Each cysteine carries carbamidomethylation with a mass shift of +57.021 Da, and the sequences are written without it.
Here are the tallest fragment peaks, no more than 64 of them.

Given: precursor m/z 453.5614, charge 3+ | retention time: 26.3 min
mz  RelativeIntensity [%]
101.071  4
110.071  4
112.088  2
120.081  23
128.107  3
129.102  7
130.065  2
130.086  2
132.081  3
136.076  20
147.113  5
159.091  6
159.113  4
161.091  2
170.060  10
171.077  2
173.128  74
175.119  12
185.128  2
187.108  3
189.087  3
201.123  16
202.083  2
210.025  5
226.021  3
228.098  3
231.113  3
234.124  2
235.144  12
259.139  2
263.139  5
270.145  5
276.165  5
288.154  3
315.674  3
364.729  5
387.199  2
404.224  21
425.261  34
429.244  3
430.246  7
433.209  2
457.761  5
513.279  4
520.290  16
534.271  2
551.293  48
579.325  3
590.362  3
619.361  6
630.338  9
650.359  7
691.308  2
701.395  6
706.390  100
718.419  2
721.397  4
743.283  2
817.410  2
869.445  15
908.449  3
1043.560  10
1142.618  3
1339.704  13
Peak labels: 175.119 (y1) | 276.165 (y2) | 404.224 (y3) | 551.293 (y4) | 650.359 (y5) | 908.449 (y8) | 263.139 (b2) | 259.139 (y2-NH3) | 387.199 (y3-NH3) | 534.271 (y4-NH3) | 433.209 (b4-H2O) | 691.308 (b7-H2O) | 235.144 (a2) | 101.071 (immonium Q) | 112.088 (immonium R-NH3) | 120.081 (immonium F) | 136.076 (immonium Y)
Assignment: VYSTGSNVFQTR (confidence 99%)
Elemental formula: C59H91N17O20 | Theoretical neutral mass: 1357.6626 Da | Error: -0.2 ppm | Bonds covered: 7 of 11 | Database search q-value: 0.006 | Observed mass: 1357.662 Da | Residues the ladder does not order: V1-Y2, S3-T4, G5-N7

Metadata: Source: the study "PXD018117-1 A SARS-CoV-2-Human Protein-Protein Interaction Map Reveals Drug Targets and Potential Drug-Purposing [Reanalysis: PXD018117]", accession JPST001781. Proteolytic enzyme: trypsin. Mass spectrometer: Q Exactive Plus.